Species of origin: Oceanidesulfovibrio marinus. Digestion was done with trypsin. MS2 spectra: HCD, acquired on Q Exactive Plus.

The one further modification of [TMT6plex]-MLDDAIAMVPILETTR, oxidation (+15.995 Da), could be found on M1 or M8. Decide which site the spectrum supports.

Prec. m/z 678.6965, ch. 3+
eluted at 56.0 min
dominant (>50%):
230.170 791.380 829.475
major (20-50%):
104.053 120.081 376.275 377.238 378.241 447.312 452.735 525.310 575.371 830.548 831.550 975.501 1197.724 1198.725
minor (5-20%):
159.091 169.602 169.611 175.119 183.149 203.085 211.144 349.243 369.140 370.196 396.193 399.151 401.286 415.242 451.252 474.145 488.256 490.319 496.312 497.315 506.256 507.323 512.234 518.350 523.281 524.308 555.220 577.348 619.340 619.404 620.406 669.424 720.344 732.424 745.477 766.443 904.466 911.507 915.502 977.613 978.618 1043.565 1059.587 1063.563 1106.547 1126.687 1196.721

Take b5 at 791.380, b6 at 904.466 and b7 at 975.501: this evidence fits M1 and not M8. Localized to M1: [TMT6plex]-M[Oxidation]LDDAIAMVPILETTR.

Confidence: confident
Fragment assignments: 175.119: y1, 506.256: y4, 619.340: y5, 732.424: y6, 829.475: y7, 415.242: y7²⁺, 1059.587: y9, 720.344: b4, 791.380: b5, 904.466: b6, 975.501: b7, 1106.547: b8, 911.507: b7-CH4SO, 104.053: Imm-M, 230.170: cleaved tag
Looks chimeric with: [TMT6plex]-FLDVGTGSGILGIGAAK[TMT6plex] [z=3] - 376.275: y1, 447.312: y2, 490.319: b2, 518.350: y3, 575.371: y4, 745.477: y6, 1063.563: b9